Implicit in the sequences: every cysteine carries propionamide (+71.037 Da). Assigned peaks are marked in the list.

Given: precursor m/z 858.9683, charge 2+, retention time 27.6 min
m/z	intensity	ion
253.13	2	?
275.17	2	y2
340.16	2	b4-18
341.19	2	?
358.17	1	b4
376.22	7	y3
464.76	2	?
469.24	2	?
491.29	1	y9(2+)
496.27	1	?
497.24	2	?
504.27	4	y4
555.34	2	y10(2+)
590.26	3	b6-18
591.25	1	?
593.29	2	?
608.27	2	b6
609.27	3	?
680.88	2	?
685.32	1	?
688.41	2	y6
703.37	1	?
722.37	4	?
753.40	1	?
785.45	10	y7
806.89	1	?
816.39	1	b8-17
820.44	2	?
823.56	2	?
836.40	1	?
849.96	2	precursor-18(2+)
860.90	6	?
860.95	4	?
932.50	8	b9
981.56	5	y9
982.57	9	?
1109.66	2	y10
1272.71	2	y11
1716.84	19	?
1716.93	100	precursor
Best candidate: ATGQSYKPVPAIQTQK - 0.99
Modifications: none; Formula: C76H125N21O24; Monoisotopic mass: 1715.9206 Da; Bonds covered: 9 of 15; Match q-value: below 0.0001; Protein's organism: Homo sapiens; Precursor neutral mass: 1715.922 Da

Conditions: The sample is from Homo sapiens. Sample details: material: cerebral cortex; clinical group: Alzheimer disease; extract: sarkosyl-insoluble fraction. Proteins were cut into peptides with trypsin. Instrument | timsTOF Pro.